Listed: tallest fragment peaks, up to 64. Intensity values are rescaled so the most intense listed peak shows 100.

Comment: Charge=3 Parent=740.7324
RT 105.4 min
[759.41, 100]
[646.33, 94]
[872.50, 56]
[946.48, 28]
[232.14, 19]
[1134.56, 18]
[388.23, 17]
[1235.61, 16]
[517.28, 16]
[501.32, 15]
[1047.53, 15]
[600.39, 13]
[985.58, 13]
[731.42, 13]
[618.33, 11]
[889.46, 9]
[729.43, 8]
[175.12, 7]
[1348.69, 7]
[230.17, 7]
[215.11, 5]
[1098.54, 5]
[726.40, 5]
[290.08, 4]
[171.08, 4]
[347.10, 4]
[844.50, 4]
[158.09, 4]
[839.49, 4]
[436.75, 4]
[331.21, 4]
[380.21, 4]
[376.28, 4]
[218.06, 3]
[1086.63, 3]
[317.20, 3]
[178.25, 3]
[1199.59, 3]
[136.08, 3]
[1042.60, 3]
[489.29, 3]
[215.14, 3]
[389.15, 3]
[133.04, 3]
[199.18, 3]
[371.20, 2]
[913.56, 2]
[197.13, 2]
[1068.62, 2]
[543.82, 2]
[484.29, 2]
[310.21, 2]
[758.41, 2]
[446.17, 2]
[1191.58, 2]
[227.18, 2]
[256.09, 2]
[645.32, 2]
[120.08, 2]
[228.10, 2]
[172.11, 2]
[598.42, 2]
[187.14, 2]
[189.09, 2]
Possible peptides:
#1 (tmt)-SAEEIILTSTGC(cam)EVLGVGR - 99%
PTMs: a TMT 6/10/11-plex tag on the N-terminus and carbamidomethylation on C12
Formula: C91[13C]4H163N24[15N]O33S
Error: +3.7 ppm
Share of listed intensity explained: 88%
Cleavages seen: 16 of 18
Interpreted peaks: 175.12 [y1 +R], 232.14 [y2 +G], 331.21 [y3 +V], 501.32 [y5 +LG], 600.39 [y6 +V], 729.43 [y7 +E], 889.46 [y8 +C(cam)], 946.48 [y9 +G], 1047.53 [y10 +T], 1134.56 [y11 +S], 1235.61 [y12 +T], 1348.69 [y13 +L], 317.20 [b1 +(tmt)-S], 517.28 [b3 +AE], 646.33 [b4 +E], 759.41 [b5 +I], 872.50 [b6 +I], 985.58 [b7 +L], 1086.63 [b8 +T], 158.09 [y1-17], 215.11 [y2-17], 371.20 [y4-17], 484.29 [y5-17], 1068.62 [b8-18], 489.29 [a3], 618.33 [a4], 731.42 [a5], 844.50 [a6], 171.08 [TS-18 internal], 187.14 [LT-28 internal], 189.09 [TS internal], 197.13 [LT-18 internal], 199.18 [II-28 internal], 215.14 [LT internal], 218.06 [GC(cam) internal], 227.18 [II internal], 290.08 [C(cam)E internal], 347.10 [GC(cam)E internal], 389.15 [C(cam)EV internal], 446.17 [GC(cam)EV internal], 133.04 [immonium C(cam)], 230.17 [tag ion]

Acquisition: Sample source (organism): Desulfitobacterium hafniense DCB-2. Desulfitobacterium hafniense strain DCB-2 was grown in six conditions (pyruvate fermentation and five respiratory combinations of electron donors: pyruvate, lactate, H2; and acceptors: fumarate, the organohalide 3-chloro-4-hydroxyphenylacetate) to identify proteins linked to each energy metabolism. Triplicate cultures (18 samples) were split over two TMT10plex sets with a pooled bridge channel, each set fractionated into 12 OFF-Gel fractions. Sample conditions: strain: DCB-2; material: cells; extract: OFF-Gel peptide fraction; fraction: 01. Protease used: trypsin. Fragmentation: HCD; instrument: Orbitrap Fusion Lumos.